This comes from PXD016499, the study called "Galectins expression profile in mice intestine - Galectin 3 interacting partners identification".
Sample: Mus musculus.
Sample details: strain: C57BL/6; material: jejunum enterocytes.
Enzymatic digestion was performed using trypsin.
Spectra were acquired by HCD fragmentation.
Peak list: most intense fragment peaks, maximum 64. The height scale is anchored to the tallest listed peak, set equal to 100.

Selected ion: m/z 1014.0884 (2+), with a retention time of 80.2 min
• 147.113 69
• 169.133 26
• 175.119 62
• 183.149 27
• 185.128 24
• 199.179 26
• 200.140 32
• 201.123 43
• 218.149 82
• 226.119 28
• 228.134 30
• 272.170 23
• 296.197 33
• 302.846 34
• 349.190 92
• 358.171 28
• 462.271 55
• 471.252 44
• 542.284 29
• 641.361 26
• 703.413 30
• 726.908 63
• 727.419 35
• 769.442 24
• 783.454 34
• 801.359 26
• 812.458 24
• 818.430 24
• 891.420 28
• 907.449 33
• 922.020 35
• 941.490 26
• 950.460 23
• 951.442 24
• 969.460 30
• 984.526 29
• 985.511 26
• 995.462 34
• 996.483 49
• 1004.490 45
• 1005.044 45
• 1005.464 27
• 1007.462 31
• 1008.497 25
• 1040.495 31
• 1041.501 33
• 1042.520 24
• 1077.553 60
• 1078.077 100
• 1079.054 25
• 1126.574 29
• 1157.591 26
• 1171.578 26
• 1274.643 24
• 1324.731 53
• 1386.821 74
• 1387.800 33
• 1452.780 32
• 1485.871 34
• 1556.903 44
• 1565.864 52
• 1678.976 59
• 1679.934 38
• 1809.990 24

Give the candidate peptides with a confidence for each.
* LATNAAVTVLRVDQIIMAK, 99%

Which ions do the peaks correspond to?
y1 (147.113), y2 (218.149), y3 (349.190), y4 (462.271), y6 (703.413), y7 (818.430), y12 (1386.821), y13 (1485.871), y14 (1556.903), y17(2+) (922.020), b2 (185.128), b5 (471.252), b6 (542.284), b7 (641.361), b13 (1324.731), b14 (1452.780), b14(2+) (726.908), b15 (1565.864), b15(2+) (783.454), b16 (1678.976), b17 (1809.990), y2-H2O (200.140), y2-NH3 (201.123), int(ATNA) (358.171)

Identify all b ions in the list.
b2, b5, b6, b7, b13, b14, b15, b16 and b17.

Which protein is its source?
T-complex protein 1 subunit theta (Cct8, P42932), residues 510 to 528; number of other genes with the same peptide: 1.

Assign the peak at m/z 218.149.
The ion observed at m/z 218.149 is y2. It represents the last 2 residues (AK), charge 1+.